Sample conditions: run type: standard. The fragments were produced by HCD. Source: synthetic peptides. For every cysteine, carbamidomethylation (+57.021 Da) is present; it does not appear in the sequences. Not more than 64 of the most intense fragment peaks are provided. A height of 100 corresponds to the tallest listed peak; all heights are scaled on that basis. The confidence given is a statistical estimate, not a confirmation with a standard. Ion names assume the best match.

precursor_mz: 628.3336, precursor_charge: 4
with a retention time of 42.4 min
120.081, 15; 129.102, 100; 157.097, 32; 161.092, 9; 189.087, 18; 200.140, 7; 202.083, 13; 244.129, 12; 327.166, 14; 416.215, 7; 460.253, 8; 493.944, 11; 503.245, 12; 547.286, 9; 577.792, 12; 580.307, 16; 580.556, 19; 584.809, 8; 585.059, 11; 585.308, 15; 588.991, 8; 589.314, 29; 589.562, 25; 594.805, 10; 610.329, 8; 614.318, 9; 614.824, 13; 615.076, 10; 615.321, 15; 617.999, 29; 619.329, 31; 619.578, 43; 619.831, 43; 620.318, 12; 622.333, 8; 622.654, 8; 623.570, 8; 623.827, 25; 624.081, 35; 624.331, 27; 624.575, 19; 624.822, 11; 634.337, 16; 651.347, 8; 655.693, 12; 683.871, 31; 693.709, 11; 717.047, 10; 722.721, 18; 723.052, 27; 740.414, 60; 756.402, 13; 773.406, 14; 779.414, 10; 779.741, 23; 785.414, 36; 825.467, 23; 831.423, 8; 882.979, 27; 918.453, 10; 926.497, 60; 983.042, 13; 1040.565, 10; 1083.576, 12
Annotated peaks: 831.423 y7, 416.215 y7++, 918.453 y8, 577.792 y10++, 634.337 y11++, 683.871 y12++, 740.414 y13++, 493.944 y13+++, 825.467 y15++, 882.979 y16++, 588.991 y16+++, 926.497 y17++, 617.999 y17+++, 983.042 y18++, 655.693 y18+++, 693.709 y19+++, 1083.576 y20++, 722.721 y20+++, 756.402 y21+++, 785.414 y22+++, 589.314 y22++++, 157.097 b2, 244.129 b3, 327.166 b4-H2O, 129.102 a2, 623.827 p-H2O++++, 624.081 p-NH3++++, 161.092 internal ST-CO, 189.087 internal ST, 202.083 internal SN, 589.562 y22++++ iso1, 624.331 p-NH3++++ iso1, 723.052 y20+++ iso1
Top hit: GVSTSNLSDGILVIHVSPEDSKQK
Probability: 0.99
Modified residues: none
Monoisotopic mass: 2509.3024 Da
Matched intensity: 64%